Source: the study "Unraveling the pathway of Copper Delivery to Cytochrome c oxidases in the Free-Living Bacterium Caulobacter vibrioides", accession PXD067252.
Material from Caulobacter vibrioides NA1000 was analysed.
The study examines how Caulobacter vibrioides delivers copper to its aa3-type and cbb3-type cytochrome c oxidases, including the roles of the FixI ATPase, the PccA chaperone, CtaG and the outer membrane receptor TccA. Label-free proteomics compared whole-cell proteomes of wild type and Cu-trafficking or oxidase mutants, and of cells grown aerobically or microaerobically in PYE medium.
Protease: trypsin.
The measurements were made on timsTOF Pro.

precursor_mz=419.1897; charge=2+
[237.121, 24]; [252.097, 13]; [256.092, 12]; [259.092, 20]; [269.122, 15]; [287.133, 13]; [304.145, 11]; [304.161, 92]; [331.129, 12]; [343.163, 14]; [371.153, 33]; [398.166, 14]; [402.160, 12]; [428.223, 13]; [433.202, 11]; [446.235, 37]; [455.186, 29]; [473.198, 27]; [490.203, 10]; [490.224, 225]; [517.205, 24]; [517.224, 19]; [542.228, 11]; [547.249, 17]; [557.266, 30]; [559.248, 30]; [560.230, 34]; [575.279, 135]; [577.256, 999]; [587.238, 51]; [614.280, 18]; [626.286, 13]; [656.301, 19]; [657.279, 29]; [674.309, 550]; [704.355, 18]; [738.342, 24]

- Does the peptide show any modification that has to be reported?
  No reportable modification.

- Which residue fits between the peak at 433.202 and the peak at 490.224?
  Observed 57.022, residue mass 57.021, matched to glycine (G).

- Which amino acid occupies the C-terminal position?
  Arginine, i.e. R.

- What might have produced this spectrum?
  YPSGEER
Probability correct: 99%
Not ruled out: none close

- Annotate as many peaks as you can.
  259.09 (int EE); 287.13 (y2-NH3); 304.16 (y2); 371.15 (int PSGE); 433.20 (y3); 473.20 (y4-NH3); 490.22 (y4); 559.25 (y5-H2O); 560.23 (y5-NH3); 577.26 (y5); 656.30 (y6-H2O); 657.28 (y6-NH3); 674.31 (y6)

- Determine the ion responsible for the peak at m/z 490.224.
  mz=490.224; ion=y4; description=the last 4 residues (GEER), charge 1+

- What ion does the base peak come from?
  Ion y5 is the peak at m/z 577.256: the last 5 residues (SGEER), charge 1+.

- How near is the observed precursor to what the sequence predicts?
  The m/z calculates to 419.1905, so the error is -1.9 ppm.